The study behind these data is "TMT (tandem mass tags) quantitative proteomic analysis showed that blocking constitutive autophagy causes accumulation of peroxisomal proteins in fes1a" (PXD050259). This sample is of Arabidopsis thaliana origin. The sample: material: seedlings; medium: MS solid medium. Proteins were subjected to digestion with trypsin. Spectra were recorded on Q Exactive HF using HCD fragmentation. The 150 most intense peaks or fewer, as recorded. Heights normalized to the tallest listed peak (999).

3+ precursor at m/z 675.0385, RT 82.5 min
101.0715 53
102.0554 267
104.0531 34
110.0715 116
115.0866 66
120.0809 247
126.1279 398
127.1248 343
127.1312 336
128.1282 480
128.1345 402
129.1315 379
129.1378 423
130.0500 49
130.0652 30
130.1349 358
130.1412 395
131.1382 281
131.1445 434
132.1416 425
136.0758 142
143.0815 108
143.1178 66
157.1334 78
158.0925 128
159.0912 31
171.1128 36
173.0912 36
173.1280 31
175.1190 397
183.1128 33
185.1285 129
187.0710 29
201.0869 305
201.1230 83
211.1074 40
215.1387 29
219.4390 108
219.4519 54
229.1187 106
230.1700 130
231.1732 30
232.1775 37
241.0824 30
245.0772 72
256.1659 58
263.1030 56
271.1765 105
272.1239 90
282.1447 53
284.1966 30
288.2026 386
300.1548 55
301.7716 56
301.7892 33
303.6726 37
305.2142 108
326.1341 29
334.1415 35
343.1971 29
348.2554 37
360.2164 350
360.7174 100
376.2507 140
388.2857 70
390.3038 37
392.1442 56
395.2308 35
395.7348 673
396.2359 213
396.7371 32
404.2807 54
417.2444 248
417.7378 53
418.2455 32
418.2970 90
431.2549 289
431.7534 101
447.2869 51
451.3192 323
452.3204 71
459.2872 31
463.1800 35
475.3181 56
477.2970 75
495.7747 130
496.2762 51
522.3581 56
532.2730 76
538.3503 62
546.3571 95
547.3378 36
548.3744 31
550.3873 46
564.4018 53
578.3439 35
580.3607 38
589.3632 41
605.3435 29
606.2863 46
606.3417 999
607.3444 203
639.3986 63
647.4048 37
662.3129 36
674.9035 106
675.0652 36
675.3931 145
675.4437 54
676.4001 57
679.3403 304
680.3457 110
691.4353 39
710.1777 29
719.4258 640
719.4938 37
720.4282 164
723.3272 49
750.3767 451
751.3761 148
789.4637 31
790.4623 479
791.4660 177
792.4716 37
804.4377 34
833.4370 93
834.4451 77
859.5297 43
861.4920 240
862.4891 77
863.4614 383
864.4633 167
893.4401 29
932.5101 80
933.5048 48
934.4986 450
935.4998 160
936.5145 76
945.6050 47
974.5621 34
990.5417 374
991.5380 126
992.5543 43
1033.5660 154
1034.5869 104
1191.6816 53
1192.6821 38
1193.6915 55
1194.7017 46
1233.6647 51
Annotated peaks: y1 +R at 175.1190, y2 +I at 288.2026, y3 +E at 417.2444, y4 +D at 532.2730, y5 +F at 679.3403, y6 +A at 750.3767, y7 +L at 863.4614, y8 +A at 934.4986, y9 +V at 1033.5660, b1 +[TMTpro]-A at 376.2507, b2 +T at 477.2970, b3 +E at 606.3417, b4 +I at 719.4258, b5 +A at 790.4623, b6 +A at 861.4920, b7 +E at 990.5417, y1-NH3 at 158.0925, y2-NH3 at 271.1765, y5-NH3 at 662.3129, b2-H2O at 459.2872, a1 at 348.2554, a3 at 578.3439, a4 at 691.4353, int(AA-CO) at 115.0866, int(AA) at 143.0815, int(VA-CO) at 143.1178, int(IA-CO) at 157.1334, int(VA) at 171.1128, int(AE-CO) at 173.0912, int(IA) at 185.1285, int(AE) at 201.0869, int(EV-CO) at 201.1230, int(EV-H2O) at 211.1074, int(EV) at 229.1187, int(DE) at 245.0772, int(IAA) at 256.1659, int(FD) at 263.1030, int(AAE) at 272.1239, int(AEV-H2O) at 282.1447, int(VAL) at 284.1966, int(AEV) at 300.1548, int(AFD) at 334.1415, int(FDE) at 392.1442, int(AFDE) at 463.1800, imm E at 102.0554, imm F at 120.0809, tag ion at 305.2142, tag reporter at 126.1279, tag reporter at 127.1248, tag reporter at 127.1312, tag reporter at 128.1282, tag reporter at 128.1345, tag reporter at 129.1315, tag reporter at 129.1378, tag reporter at 130.1349, tag reporter at 130.1412, tag reporter at 131.1382, tag reporter at 131.1445, tag reporter at 132.1416, y3 M+1 at 418.2455, b3 M+1 at 607.3444, y5 M+1 at 680.3457, b4 M+1 at 720.4282, y6 M+1 at 751.3761, b5 M+1 at 791.4660, b5 M+2 at 792.4716, b6 M+1 at 862.4891, y7 M+1 at 864.4633, y8 M+1 at 935.4998, b7 M+1 at 991.5380
Sequences that fit:
  [TMTpro]-ATEIAAEVALAFDEIR, very high, 99%
Mods: a TMTpro tag on the N-terminus; Calculated mass: 2022.0958 Da; Precursor error: -1.1 ppm; Explained intensity: 71%; Backbone bonds with an ion: 15 of 15; Observed mass: 2022.094 Da